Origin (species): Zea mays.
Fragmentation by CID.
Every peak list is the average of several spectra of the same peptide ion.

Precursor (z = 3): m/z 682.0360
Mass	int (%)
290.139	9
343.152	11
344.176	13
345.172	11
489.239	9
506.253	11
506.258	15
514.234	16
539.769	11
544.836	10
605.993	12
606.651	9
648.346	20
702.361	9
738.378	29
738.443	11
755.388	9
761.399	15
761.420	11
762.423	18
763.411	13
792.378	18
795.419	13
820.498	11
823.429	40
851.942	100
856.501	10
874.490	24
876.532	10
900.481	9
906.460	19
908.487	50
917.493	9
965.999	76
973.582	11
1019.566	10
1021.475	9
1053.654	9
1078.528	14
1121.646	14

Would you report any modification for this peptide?
The answer is no.

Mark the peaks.
290.139 [y2], 343.152 [int(DIGG)], 514.234 [y4], 539.769 [y9²⁺], 605.993 [y17³⁺], 738.378 [y13²⁺], 755.388 [y6], 823.429 [y15²⁺], 851.942 [y16²⁺], 908.487 [y17²⁺], 965.999 [y18²⁺], 1078.528 [y9]

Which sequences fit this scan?
IDIGGINGLLHVSQISHDR
Probability: 99%